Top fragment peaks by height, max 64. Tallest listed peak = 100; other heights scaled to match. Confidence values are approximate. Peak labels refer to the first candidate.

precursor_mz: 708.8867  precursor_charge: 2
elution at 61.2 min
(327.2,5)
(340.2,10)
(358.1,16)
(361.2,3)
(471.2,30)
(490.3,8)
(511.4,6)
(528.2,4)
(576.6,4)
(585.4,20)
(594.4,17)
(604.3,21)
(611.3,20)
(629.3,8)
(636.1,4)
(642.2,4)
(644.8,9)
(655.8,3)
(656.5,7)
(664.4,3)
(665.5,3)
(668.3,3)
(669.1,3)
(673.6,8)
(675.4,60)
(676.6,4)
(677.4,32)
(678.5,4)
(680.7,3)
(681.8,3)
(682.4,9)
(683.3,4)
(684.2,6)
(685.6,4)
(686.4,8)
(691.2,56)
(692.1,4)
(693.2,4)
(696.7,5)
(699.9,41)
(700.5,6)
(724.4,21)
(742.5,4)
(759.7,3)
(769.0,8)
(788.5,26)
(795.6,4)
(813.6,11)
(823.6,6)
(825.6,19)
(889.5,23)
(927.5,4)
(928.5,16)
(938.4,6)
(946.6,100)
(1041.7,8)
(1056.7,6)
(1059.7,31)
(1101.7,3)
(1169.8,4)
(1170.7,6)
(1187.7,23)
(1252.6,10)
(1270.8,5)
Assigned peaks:
| m/z | ion |
|---|---|
| 340.2 | b3-H2O+ |
| 358.1 | b3+ |
| 361.2 | y3+ |
| 471.2 | b4+ |
| 490.3 | y4+ |
| 511.4 | b5-NH3+ |
| 528.2 | b5+ |
| 585.4 | y11-H2O++ |
| 594.4 | y11++ |
| 604.3 | y5+ |
| 611.3 | b6-H2O+ |
| 629.3 | b6+ |
| 644.8 | y12++ |
| 675.4 | y6+ |
| 699.9 | precursor-H2O++ |
| 724.4 | b7-H2O+ |
| 742.5 | b7+ |
| 788.5 | y7+ |
| 795.6 | b8-H2O+ |
| 813.6 | b8+ |
| 889.5 | y8+ |
| 927.5 | b9+ |
| 928.5 | y9-H2O+ |
| 946.6 | y9+ |
| 1041.7 | y10-H2O+ |
| 1059.7 | y10+ |
| 1170.7 | y11-NH3+ |
| 1187.7 | y11+ |
| 1252.6 | b12-H2O+ |
Best match: [Carbamidomethyl]-ATQLGTIANETIK (0.70); else something unlisted (0.30)

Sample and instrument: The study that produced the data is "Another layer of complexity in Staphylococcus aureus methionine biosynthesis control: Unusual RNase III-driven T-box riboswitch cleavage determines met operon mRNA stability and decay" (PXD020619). Sample organism: Staphylococcus aureus subsp. aureus str. Newman. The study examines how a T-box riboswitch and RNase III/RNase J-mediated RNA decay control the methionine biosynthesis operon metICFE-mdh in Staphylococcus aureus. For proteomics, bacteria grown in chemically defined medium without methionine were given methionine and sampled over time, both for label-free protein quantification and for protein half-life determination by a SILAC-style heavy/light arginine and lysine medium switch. The sample: strain: Newman; material: cells; medium: chemically defined medium without methionine; treatment: methionine addition after methionine deprivation; dose: 10 mM methionine; time: 240 min after methionine addition; method: Orbitrap Elite, label-free. For digestion, trypsin was used. How were the ions fragmented? By CID. Fragment tolerance: 0.5 m/z.